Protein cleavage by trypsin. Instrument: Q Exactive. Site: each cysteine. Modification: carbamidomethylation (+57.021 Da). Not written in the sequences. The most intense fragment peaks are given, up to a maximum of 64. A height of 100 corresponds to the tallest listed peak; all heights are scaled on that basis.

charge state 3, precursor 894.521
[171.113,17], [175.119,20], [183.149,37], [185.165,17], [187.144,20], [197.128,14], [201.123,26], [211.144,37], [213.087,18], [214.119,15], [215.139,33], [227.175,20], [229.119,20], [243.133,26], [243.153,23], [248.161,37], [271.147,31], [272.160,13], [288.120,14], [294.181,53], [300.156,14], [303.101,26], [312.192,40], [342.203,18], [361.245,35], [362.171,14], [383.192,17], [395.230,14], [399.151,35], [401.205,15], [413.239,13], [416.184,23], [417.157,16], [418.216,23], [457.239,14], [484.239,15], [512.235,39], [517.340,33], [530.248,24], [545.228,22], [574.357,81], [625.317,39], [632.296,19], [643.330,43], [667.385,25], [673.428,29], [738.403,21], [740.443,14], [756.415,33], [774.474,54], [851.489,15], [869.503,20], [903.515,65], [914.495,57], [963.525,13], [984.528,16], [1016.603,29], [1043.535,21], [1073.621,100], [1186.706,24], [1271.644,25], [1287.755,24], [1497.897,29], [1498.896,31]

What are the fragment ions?
171.113,int LG
183.149,int PL-28
187.144,int LT-28
197.128,int LT-18
201.123,int VT
211.144,int PL
213.087,b2-18
214.119,int VGG
215.139,int LT
227.175,int LL
229.119,int DL
243.133,int IE
248.161,y2
272.160,int TLG
288.120,int TAD
294.181,int TPL-18
300.156,int ADL
312.192,int TPL
342.203,int DLL
361.245,y3
399.151,b4-18
401.205,int TADL
413.239,int ADLL
512.235,b5-18
517.340,y5
530.248,b5
574.357,y6
625.317,b6-18
643.330,b6
673.428,y7
738.403,b7-18
740.443,y15-18^2+
756.415,b7
774.474,y8
851.489,b8-18
869.503,b8
903.515,y9
984.528,b9
1016.603,y10
1073.621,y11
1186.706,y12
1287.755,y13
1497.897,y15
1498.896,y15 M+1

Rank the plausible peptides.
1. ETADLLLLDVTPLTLGIETVGGVLTK [0.99]